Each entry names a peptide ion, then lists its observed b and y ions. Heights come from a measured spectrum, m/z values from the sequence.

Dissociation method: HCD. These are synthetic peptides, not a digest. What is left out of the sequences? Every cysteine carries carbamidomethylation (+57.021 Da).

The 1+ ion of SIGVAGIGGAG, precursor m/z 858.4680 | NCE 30
  147.076	16 (y2)
  201.123	28 (b2)
  204.098	20 (y3)
  258.145	78 (b3)
  261.119	68 (y4)
  357.213	56 (b4)
  374.203	32 (y5)
  428.250	38 (b5)
  431.225	80 (y6)
  485.272	82 (b6)
  502.262	100 (y7)
  598.356	38 (b7)
  658.352	24 (y9)
  712.399	12 (b9)
  783.436	12 (b10)

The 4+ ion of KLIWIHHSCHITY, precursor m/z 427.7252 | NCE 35
  182.081	100 (y1)
  242.186	8 (b2)
  271.178	1 (b4++)
  283.129	20 (y2)
  355.270	10 (b3)
  438.229	8 (b10+++)
  464.779	2 (b7++)
  508.295	2 (b8++)
  509.606	2 (b12+++)
  527.730	3 (y8++)
  541.350	6 (b4)
  584.272	2 (y9++)
  588.311	6 (b9++)
  654.434	3 (b5)
  656.840	17 (b10++)
  791.493	3 (b6)
  917.393	2 (y7)
  1175.614	2 (b9)

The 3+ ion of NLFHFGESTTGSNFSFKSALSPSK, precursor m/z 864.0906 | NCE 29
  147.113	36 (y1)
  228.134	27 (b2)
  234.145	18 (y2)
  331.198	100 (y3)
  375.203	27 (b3)
  418.230	55 (y4)
  512.262	55 (b4)
  526.293	18 (y10++)
  659.330	36 (b5)
  689.383	45 (y7)
  770.347	9 (b14++)
  817.478	36 (y8)
  845.394	27 (b7)
  873.439	27 (y17++)
  932.426	9 (b8)
  964.546	27 (y9)
  966.471	55 (y19++)
  1033.474	18 (b9)
  1040.005	36 (y20++)
  1051.578	55 (y10)
  1087.021	9 (b20++)
  1108.535	45 (y21++)
  1198.647	18 (y11)
  1278.575	9 (b12)
  1392.618	9 (b13)
  1456.743	18 (y14)

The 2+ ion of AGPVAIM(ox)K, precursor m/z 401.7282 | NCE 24
  129.066	5 (b2)
  147.113	2 (y1)
  226.119	3 (b3)
  294.148	4 (y2)
  325.187	2 (b4)
  337.699	100 (y6++)
  366.210	14 (y7++)
  396.224	1 (b5)
  407.232	5 (y3)
  478.269	23 (y4)
  577.338	12 (y5)
  674.391	8 (y6)
  731.412	3 (y7)

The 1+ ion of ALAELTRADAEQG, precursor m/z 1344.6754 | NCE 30
  385.208	13 (b4)
  746.343	6 (y7)
  755.441	21 (b7)
  826.478	5 (b8)
  941.505	100 (b9)
  960.474	30 (y9)
  1012.542	6 (b10)
  1141.585	32 (b11)
  1160.554	5 (y11)
  1269.643	11 (b12)

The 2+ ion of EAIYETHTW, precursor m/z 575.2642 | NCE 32
  201.087	97 (b2)
  205.097	9 (y1)
  306.145	20 (y2)
  314.171	12 (b3)
  418.682	12 (y6++)
  443.204	43 (y3)
  475.224	2 (y7++)
  544.251	50 (y4)
  673.294	58 (y5)
  836.357	100 (y6)
  949.441	15 (y7)
  1020.479	2 (y8)

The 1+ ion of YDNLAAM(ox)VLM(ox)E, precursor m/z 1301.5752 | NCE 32
  279.098	11 (b2)
  295.096	100 (y2)
  393.140	65 (b3)
  408.180	89 (y3)
  506.225	42 (b4)
  507.248	39 (y4)
  577.262	43 (b5)
  648.299	53 (b6)
  654.284	37 (y5)
  725.321	23 (y6)
  795.334	82 (b7)
  796.358	8 (y7)
  894.403	47 (b8)
  1007.487	18 (b9)

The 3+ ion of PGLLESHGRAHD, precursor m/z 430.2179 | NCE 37
  134.045	54 (y1)
  155.081	98 (b2)
  268.166	38 (b3)
  271.104	30 (y2)
  346.665	39 (y6++)
  390.181	40 (y7++)
  454.702	19 (y8++)
  511.244	29 (y9++)
  555.263	100 (y5)
  596.297	15 (y11++)
  692.322	51 (y6)
  779.354	85 (y7)
  908.397	54 (y8)
  1021.481	17 (y9)

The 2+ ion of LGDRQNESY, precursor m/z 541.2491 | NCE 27
  171.113	21 (b2)
  182.081	81 (y1)
  269.113	84 (y2)
  342.675	2 (b6++)
  398.683	7 (y6++)
  407.196	34 (b7++)
  450.712	59 (b8++)
  484.707	12 (y8++)
  570.299	7 (b5)
  684.342	18 (b6)
  796.358	17 (y6)
  813.385	100 (b7)
  900.417	67 (b8)
  911.385	46 (y7)
  968.407	94 (y8)

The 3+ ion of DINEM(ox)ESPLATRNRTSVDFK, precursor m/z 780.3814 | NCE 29
  147.113	33 (y1)
  229.118	44 (b2)
  294.181	100 (y2)
  343.161	22 (b3)
  472.204	15 (b4)
  612.328	4 (y10++)
  647.847	4 (y11++)
  752.915	29 (y13++)
  796.431	48 (y14++)
  860.952	60 (y15++)
  934.470	46 (y16++)
  998.991	45 (y17++)
  1023.481	72 (b18++)
  1056.013	73 (y18++)
  1097.016	6 (b19++)